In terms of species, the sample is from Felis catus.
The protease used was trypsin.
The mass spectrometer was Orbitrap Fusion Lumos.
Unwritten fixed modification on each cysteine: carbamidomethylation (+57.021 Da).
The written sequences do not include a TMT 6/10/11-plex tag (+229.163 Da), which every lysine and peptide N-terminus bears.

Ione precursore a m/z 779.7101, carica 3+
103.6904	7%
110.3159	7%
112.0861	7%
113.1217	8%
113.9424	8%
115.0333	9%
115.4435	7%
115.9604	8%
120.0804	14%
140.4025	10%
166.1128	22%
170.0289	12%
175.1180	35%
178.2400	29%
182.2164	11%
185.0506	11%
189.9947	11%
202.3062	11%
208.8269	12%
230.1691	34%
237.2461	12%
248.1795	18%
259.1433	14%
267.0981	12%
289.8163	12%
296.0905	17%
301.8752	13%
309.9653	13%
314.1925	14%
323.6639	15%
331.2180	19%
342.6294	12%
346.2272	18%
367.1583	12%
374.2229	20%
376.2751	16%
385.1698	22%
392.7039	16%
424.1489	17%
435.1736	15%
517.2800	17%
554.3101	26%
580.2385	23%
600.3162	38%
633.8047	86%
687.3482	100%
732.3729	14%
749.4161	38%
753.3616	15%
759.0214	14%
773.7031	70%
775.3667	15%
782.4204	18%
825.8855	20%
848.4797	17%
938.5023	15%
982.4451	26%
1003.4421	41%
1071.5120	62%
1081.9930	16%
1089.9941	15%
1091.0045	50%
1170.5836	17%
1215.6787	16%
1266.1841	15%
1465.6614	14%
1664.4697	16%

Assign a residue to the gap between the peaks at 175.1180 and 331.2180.
Difference 156.1000, in line with arginine (R) (residue mass 156.1011).

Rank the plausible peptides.
1) GSPESPATDVFGSTEEGERR: near certain

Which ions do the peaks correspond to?
687.3482  b5
633.8047  y11++
773.7031  prec-H2O+++
1071.5120  b9
1003.4421  y9-NH3
600.3162  b4
175.1180  y1
230.1691  tag ion
982.4451  y18++
166.1128  y2++
385.1698  int. ESPA
374.2229  b2
825.8855  y15++
331.2180  y2
346.2272  a2
1170.5836  b10
517.2800  y4
1081.9930  b19++
775.3667  y6
323.6639  y5++
120.0804  imm F
314.1925  y2-NH3
1465.6614  y13-NH3
259.1433  y4++
112.0861  imm R-NH3

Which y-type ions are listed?
y1, y2, y4, y5, y6, y11, y15 and y18.